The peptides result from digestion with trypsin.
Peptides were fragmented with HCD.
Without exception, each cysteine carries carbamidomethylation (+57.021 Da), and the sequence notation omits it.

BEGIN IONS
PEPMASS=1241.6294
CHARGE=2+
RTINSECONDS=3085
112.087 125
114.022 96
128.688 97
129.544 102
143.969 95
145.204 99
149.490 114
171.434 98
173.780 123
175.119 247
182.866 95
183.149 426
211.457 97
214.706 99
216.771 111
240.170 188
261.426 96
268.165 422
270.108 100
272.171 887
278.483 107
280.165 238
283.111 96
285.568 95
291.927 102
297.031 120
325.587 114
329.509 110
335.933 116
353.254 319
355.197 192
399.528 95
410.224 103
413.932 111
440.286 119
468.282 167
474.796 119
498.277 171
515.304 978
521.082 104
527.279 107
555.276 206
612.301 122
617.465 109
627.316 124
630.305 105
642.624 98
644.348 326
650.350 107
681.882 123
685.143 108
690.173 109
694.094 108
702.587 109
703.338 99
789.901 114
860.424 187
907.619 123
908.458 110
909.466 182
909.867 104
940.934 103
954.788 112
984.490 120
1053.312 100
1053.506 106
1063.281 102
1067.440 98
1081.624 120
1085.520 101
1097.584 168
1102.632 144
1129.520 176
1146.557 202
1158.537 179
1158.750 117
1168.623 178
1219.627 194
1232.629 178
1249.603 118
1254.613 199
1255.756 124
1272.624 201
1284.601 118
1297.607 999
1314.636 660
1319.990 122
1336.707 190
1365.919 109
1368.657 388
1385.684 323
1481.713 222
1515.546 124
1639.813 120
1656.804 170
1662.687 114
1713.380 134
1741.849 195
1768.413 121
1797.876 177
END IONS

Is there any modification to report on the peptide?
None to report.

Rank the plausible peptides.
LGPLSAEGTTGLAPAGQTSEESRPR
Conf.: secure, 99%

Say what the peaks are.
175.119	y1
272.171	y2
515.304	y4
644.348	y5
860.424	y7
1146.557	y10
1314.636	y12
1385.684	y13
268.165	b3
468.282	b5
984.490	b11
1097.584	b12
1168.623	b13
1336.707	b15
498.277	y4-NH3
627.316	y5-NH3
1129.520	y10-NH3
1297.607	y12-NH3
1368.657	y13-NH3
1639.813	y16-NH3
1797.876	y18-NH3
650.350	b7-H2O
909.466	b10-H2O
240.170	a3
440.286	a5
1232.629	precursor-H2O(2+)
355.197	int GPLS
555.276	int PLSAEG
112.087	immonium R-NH3

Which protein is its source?
Putative tenascin-XA (TNXA, Q16473), residues 121 to 145 (shared; other genes: 1).

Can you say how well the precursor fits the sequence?
Theory gives m/z 1241.6302; the error is then -0.7 ppm.